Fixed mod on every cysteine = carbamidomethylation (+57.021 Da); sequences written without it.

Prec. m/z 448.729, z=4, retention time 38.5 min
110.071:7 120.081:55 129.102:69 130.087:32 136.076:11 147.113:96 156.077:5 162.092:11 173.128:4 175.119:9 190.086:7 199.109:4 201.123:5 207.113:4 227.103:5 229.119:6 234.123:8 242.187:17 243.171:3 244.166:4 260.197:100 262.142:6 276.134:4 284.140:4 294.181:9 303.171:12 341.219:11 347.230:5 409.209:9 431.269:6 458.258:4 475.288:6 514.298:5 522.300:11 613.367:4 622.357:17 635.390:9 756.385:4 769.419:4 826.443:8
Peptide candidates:
1. NEKPEFYKSFLFDK [90%]
Mods: none
Formula: C86H122N18O24
Calculated mass: 1790.8879 Da
Intensity explained: 49%
Order not shown by the fragments: N1-K8, S9-F10
Assignments:
| m/z | ion |
|---|---|
| 120.081 | imm. F |
| 129.102 | y1-18 |
| 130.087 | y1-17 |
| 136.076 | imm. Y |
| 147.113 | y1 |
| 262.142 | y2 |
| 409.209 | y3 |
| 522.300 | y4 |
| 756.385 | y6 |

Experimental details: For these spectra the fragmentation method was HCD. Origin: chemical peptide synthesis.